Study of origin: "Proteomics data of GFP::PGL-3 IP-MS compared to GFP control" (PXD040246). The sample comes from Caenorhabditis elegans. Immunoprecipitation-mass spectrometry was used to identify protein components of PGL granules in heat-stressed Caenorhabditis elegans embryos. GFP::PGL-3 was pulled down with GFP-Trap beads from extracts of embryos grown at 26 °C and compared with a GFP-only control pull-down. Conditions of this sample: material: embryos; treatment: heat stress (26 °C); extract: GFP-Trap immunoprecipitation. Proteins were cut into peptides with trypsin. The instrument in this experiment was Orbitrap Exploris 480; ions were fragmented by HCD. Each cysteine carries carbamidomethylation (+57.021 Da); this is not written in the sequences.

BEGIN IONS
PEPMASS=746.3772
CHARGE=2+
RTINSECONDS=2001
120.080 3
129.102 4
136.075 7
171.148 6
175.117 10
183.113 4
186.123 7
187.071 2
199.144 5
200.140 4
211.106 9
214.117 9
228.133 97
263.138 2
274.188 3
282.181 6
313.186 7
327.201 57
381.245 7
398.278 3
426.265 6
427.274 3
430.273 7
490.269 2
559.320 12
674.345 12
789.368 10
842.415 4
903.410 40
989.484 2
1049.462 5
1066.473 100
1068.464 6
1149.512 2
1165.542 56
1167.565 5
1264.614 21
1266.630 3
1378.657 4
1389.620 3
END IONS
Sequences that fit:
  INVVYNDDEGVVR: 99%
Formula: C64H102N18O23; Calculated monoisotopic mass: 1490.7365 Da; Error: +2.2 ppm; Share of listed intensity explained: 90%; Bonds covered: 11 of 12; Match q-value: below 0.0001; Neutral mass: 1490.740 Da; Residues the ladder does not order: G10-V11
Peak identities: imm. Y 136.075 | VV-CO internal 171.148 | y1 175.117 | NV-CO internal 186.123 | EG internal 187.071 | VV internal 199.144 | a2 200.140 | b2-NH3 211.106 | NV internal 214.117 | b2 228.133 | VY internal 263.138 | y2 274.188 | NVV internal 313.186 | b3 327.201 | b4 426.265 | y4 430.273 | y5 559.320 | y6 674.345 | y7 789.368 | y8 903.410 | y9-NH3 1049.462 | y9 1066.473 | y10 1165.542 | y11 1264.614 | y12 1378.657